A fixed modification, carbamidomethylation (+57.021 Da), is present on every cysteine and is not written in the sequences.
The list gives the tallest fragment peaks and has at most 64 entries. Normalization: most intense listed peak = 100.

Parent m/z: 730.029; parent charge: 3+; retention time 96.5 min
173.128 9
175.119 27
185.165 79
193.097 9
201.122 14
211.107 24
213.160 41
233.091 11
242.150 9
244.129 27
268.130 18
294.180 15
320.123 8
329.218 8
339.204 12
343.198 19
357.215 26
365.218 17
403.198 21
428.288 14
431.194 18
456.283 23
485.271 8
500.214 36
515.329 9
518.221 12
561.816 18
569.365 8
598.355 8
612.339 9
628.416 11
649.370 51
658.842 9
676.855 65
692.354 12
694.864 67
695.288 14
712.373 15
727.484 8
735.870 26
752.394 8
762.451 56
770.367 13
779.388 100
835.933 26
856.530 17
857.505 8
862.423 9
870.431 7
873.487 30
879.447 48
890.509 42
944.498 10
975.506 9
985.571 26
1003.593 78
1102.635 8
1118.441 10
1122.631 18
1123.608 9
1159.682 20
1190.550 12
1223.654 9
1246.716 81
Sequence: IN(-nh3)GYSISSCTHEEVINLIR, likely, 75%
Neutral mass: 2187.065 Da
Marked peaks: 175.119 -> y1, 515.329 -> y4, 628.416 -> y5, 727.484 -> y6, 856.530 -> y7, 985.571 -> y8, 1122.631 -> y9, 561.816 -> y9++, 612.339 -> y10++, 692.354 -> y11++, 735.870 -> y12++, 779.388 -> y13++, 835.933 -> y14++, 879.447 -> y15++, 211.107 -> b2, 268.130 -> b3, 431.194 -> b4, 518.221 -> b5, 870.431 -> y15-H2O++, 193.097 -> b2-H2O, 500.214 -> b5-H2O, 403.198 -> a4

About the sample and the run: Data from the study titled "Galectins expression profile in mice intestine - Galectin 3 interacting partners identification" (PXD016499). Sampled organism(s): Mus musculus. Sample details: strain: C57BL/6; material: jejunum enterocytes. Proteins were subjected to digestion with trypsin. The fragmentation method was HCD.